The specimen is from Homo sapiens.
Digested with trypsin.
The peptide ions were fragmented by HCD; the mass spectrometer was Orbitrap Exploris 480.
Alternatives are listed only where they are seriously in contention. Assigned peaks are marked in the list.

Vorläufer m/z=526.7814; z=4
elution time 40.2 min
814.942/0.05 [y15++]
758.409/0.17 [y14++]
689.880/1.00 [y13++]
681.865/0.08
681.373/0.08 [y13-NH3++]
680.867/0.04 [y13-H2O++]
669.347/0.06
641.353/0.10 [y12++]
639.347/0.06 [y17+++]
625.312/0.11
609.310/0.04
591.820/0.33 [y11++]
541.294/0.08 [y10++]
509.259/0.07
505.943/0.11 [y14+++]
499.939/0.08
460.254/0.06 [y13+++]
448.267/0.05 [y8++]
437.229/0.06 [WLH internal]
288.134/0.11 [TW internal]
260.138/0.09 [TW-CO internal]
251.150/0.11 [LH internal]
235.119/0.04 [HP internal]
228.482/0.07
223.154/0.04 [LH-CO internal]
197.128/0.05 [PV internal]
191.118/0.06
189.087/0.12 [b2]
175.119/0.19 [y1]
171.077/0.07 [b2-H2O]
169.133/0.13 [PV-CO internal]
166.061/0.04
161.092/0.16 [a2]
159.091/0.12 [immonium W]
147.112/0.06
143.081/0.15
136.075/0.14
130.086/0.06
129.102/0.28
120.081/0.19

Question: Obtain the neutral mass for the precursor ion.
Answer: From (m/z − 1.00728) × 4 we get 2103.096 Da.

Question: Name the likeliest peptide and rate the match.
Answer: STTWLHPVTGEAVVTGHRR, probability 99%

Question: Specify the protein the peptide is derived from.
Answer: Pleckstrin homology domain-containing family A member 5 (PLEKHA5, Q9HAU0), residues 35 to 53.

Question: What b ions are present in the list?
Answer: b2.